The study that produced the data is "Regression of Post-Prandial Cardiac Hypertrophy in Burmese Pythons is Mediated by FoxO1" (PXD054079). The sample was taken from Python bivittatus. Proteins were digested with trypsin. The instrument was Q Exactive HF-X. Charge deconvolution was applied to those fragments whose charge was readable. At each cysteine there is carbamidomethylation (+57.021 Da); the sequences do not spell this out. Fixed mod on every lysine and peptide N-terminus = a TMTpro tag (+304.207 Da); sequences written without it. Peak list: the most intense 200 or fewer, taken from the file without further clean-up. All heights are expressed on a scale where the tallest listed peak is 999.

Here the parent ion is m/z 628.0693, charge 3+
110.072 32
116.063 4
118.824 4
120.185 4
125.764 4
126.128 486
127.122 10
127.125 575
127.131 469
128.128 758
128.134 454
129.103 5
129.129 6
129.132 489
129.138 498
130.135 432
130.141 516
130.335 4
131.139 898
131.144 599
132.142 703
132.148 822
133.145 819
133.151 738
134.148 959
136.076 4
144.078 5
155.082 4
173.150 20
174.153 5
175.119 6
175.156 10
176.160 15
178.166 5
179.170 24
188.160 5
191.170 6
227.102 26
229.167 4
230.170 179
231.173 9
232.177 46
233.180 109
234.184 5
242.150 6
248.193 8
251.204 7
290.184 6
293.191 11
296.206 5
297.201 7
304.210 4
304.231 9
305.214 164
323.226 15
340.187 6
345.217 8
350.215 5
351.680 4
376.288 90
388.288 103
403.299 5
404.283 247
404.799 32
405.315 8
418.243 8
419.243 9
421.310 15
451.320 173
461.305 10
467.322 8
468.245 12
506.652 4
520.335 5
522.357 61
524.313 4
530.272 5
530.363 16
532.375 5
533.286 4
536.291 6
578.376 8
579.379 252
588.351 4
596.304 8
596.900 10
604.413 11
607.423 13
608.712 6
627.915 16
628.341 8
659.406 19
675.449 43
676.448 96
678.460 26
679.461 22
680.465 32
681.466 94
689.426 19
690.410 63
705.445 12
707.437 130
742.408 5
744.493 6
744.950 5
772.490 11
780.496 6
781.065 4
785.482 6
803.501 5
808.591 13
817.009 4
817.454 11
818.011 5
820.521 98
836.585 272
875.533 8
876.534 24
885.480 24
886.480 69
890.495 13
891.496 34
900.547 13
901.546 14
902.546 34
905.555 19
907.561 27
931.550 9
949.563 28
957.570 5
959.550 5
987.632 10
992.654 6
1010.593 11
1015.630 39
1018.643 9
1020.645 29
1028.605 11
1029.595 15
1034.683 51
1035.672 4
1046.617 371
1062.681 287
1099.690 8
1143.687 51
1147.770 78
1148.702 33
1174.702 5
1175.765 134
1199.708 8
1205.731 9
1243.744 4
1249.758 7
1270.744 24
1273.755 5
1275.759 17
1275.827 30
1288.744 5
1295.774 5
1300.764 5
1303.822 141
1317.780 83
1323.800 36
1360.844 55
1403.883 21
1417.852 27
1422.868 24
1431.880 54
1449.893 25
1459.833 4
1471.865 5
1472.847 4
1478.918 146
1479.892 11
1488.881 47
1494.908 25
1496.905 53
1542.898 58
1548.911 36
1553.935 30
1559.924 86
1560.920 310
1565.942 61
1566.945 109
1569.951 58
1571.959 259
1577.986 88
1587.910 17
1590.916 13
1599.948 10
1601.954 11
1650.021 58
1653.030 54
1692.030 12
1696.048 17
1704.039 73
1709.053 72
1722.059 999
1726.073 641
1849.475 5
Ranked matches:
- VKPEIQGAK, probability 99%
Modified residues: only the fixed ones
Elemental formula: C67[13C]21H151N15[15N]6O22
Share of listed intensity explained: 71%
Bond coverage: 8 of 8
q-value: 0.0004
Source protein: Proteasome activator complex subunit 1 (PSME1, A0A9F3QSS2)
Residues: 107-115
Organism: Python bivittatus
Measured neutral mass: 1881.186 Da
Peak annotations: 126.128 reporter; 127.122 reporter; 127.125 reporter; 127.131 reporter; 128.128 reporter; 128.134 reporter; 129.129 reporter; 129.132 reporter; 129.138 reporter; 130.135 reporter; 130.141 reporter; 131.139 reporter; 131.144 reporter; 132.142 reporter; 132.148 reporter; 133.145 reporter; 133.151 reporter; 134.148 reporter; 305.214 tag ion; 340.187 int(PEI); 376.288 a1; 404.283 b1; 451.320 y1; 467.322 b3^2; 468.245 int(PEIQ); 522.357 y2; 579.379 y3; 596.304 int(PEIQGA); 659.406 int(KPE); 689.426 y4-18; 690.410 y4-17; 707.437 y4; 772.490 int(KPEI); 803.501 y5-17; 808.591 a2; 820.521 y5; 836.585 b2; 931.550 y6-18; 949.563 y6; 1028.605 y7-18; 1029.595 y7-17; 1034.683 a4; 1046.617 y7; 1062.681 b4; 1147.770 a5; 1175.765 b5; 1275.827 a6; 1303.822 b6; 1360.844 b7; 1403.883 a8; 1431.880 b8; 1478.918 y8